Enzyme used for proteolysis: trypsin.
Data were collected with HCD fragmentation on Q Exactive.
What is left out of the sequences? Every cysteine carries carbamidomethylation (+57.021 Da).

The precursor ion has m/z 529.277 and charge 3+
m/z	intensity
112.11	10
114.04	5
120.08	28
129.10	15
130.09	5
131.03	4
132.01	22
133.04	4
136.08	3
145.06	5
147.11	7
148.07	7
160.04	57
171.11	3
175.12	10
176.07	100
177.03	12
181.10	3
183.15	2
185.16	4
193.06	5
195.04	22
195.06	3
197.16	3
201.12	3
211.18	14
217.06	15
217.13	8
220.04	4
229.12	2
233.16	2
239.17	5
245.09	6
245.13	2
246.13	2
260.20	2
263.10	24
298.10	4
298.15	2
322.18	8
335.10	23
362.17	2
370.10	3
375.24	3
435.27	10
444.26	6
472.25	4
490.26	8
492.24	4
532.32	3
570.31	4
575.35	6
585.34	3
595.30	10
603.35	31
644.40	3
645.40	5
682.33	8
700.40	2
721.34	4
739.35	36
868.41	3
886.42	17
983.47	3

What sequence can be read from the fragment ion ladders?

A precursor at m/z 529.277 with charge 3+ means a neutral mass of 1584.809 Da.

From the C-terminus, the y series, with water plus one proton (19.018) as its origin:
y1 175.12: +156.10 = R
y2 322.18: +147.06 = F
y3 435.27: +113.09 = L/I
y4 595.30: +160.03 = C(+57.02)
y5 682.33: +87.03 = S
y6 739.35: +57.02 = G
y7 886.42: +147.07 = F
y8 983.47: +97.05 = P
Between the last y ion and the whole peptide (MH+): 602.35 = an unresolved gap

The b-ion series, read from the N-terminus, with a start of 1.007 (one proton):
b(n) 375.24: +374.23 = an unresolved gap
b(n) 490.26: +115.02 = D
b(n) 603.35: +113.09 = L/I
b(n) 700.40: +97.05 = P

So far the sequence reads <gap 374.23>DLPFGSCLFR, with masses in place of the unread parts. L stands for leucine or isoleucine, which have the same mass.

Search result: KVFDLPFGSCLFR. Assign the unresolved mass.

KVF weighs 374.232, for the gap of 374.23.
The whole peptide comes to 1584.812 Da, against 1584.809 measured.

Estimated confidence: confident
Interpreted peaks: 120.08 (Imm-F); 133.04 (Imm-C(cam)); 175.12 (y1); 298.15 (y4 2+); 322.18 (y2); 362.17 (int VFD); 375.24 (b3); 435.27 (y3); 472.25 (b4-H2O); 490.26 (b4); 492.24 (y8 2+); 575.35 (a5); 585.34 (b5-H2O); 595.30 (y4); 603.35 (b5); 682.33 (y5); 700.40 (b6); 721.34 (y6-H2O); 739.35 (y6); 868.41 (y7-H2O); 886.42 (y7); 983.47 (y8)